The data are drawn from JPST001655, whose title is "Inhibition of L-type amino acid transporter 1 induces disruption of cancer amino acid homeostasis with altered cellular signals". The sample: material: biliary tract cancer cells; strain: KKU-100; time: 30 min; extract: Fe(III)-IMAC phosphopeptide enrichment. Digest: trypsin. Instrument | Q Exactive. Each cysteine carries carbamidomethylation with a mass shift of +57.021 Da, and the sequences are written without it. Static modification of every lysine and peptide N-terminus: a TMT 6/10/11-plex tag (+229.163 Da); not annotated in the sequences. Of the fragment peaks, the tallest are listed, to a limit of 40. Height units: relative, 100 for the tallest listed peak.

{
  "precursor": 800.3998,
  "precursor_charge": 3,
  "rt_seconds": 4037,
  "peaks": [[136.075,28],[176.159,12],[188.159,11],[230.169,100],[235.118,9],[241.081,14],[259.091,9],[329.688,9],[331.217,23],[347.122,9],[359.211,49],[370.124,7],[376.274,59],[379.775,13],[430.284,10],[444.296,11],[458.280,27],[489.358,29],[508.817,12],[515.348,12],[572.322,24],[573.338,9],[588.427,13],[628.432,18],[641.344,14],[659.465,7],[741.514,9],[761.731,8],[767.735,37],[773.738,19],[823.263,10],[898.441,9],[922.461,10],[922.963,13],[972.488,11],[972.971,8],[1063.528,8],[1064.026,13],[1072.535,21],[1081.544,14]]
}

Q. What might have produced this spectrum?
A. EVNS[Phospho]QEEEEEELLRK
Estimated probability: 0.99

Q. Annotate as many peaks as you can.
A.
* 376.274 = y(1)
* 379.775 = y(4)^2
* 444.296 = y(5)^2
* 508.817 = y(6)^2
* 573.338 = y(7)^2
* 359.211 = b(1)
* 458.280 = b(2)
* 572.322 = b(3)
* 515.348 = y(2)-NH3
* 628.432 = y(3)-NH3
* 741.514 = y(4)-NH3
* 922.461 = y(13)-H3PO4^2
* 641.344 = b(4)-H3PO4
* 898.441 = b(6)-H3PO4
* 331.217 = a(1)
* 430.284 = a(2)
* 767.735 = parent-H3PO4^3
* 241.081 = int(EE-H2O)
* 259.091 = int(EE)
* 230.169 = whole tag
* 922.963 = y(13)-H3PO4^2 isotope

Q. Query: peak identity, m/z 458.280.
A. That's b(2) at m/z 458.280, in other words the first 2 residues (EV), charge 1+.

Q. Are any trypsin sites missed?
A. Missed cleavage count: 1; located after R14.

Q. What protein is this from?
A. BRCA1-A complex subunit RAP80 (UIMC1, Q96RL1), residues 98 to 112.

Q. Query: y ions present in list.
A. y1, y4, y5, y6 and y7.